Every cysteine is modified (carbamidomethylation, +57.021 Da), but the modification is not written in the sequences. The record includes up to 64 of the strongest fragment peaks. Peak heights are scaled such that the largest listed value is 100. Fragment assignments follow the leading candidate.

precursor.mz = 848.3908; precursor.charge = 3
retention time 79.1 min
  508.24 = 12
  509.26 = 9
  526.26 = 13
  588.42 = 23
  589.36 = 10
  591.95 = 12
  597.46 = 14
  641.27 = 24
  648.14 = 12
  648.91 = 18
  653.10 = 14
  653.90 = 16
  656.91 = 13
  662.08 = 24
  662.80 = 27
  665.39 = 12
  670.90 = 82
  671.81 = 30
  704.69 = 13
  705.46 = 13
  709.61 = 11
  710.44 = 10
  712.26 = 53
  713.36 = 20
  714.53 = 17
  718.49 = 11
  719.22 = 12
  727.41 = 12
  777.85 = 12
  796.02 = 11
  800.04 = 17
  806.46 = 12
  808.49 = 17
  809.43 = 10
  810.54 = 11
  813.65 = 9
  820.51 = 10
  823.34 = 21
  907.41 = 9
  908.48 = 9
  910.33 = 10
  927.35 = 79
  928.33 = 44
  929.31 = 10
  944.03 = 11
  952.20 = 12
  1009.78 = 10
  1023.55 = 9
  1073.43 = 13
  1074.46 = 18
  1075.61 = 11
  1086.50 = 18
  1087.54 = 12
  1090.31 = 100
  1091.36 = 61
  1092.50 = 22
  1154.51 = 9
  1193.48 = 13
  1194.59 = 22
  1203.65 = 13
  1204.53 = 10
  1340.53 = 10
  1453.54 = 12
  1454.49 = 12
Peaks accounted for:
  526.26 y4
  641.27 y5 +D
  712.26 y6 +A
  927.35 y8 +SQ
  1090.31 y9 +Y
  1203.65 y10 +I
  907.41 b9
  1193.48 b12 +DGN
  597.46 b12++
  1340.53 b13 +F
  670.90 b13++
  1453.54 b14 +I
  727.41 b14++
  952.20 b18++
  1009.78 b19++ +D
  508.24 y4-H2O
  823.34 y7-NH3
  910.33 y8-NH3
  713.36 y6 13C
  928.33 y8 13C
  1091.36 y9 13C
  1204.53 y10 13C
  1454.49 b14 13C
First choice: TGPIQDHTGDGNFIYSQADENQK(+8) 99%
Modified residues: a heavy SILAC label on K23
Theoretical neutral mass: 2542.1452 Da
Mass error: +2.1 ppm
Intensity explained: 53%
Bond coverage: 8 of 22
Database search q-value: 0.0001
Protein: Neuropilin-1 (NRP1, O14786)
Residues: 680-702
Taxon: Homo sapiens
Stretches of unproven order: T1-G9, D10-N12, S16-Q17, E20-K23

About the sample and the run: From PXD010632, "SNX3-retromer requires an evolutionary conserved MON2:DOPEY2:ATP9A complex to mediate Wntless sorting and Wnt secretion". Sample: Homo sapiens. The sample: strain: RPE-1; material: cell lysate; extract: GFP nanotrap immunoprecipitation; silac channels: GFP (light), GFP-SNX3 (medium), GFP-SNX12 (heavy). Protease used: trypsin. Fragmentation was carried out by CID, with LTQ Orbitrap Velos as the instrument. Fragments were measured at unit resolution, so match them within 0.5 m/z.